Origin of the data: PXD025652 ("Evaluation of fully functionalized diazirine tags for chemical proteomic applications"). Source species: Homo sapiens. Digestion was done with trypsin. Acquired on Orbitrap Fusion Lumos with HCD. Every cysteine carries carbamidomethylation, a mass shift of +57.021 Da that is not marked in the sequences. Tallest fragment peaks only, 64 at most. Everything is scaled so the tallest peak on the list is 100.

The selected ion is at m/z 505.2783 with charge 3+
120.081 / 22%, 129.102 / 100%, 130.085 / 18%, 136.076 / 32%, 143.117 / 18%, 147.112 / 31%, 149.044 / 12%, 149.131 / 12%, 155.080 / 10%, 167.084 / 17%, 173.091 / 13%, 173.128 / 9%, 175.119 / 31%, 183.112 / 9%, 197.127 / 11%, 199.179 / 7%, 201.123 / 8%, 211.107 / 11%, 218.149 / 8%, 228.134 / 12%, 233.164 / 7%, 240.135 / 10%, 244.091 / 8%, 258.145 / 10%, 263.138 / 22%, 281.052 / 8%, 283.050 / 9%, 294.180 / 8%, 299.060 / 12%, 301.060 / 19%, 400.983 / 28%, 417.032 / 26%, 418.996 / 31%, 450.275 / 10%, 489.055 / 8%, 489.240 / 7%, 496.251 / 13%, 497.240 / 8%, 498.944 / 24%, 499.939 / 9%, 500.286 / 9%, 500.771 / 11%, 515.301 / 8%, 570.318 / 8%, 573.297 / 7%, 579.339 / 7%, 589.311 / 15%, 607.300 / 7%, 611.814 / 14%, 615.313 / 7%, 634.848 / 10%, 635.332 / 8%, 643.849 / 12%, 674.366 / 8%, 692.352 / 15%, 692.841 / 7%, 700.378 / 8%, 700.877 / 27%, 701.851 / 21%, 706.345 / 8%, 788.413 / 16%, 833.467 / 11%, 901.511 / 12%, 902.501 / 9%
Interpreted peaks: 129.102 = y1-H2O | 130.085 = y1-NH3 | 147.112 = y1 | 201.123 = y2-NH3 | 211.107 = b2-NH3 | 218.149 = y2 | 228.134 = b2 | 515.301 = y9²⁺ | 570.318 = y10-H2O²⁺ | 579.339 = y10²⁺ | 589.311 = y5 | 634.848 = y11-H2O²⁺ | 635.332 = y11-NH3²⁺ | 643.849 = y11²⁺ | 692.352 = y12-NH3²⁺ | 700.877 = y12²⁺ | 788.413 = y7 | 901.511 = y8
Putative IDs:
#1 LNEQKLAQLEEAK (99%)
Mods: none | Molecular formula: C65H112N18O23 | Precursor mass error: -1.1 ppm | Intensity explained: 35% | Bond coverage: 9 of 12 | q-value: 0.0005 | Organism: Homo sapiens | Observed mass: 1512.813 Da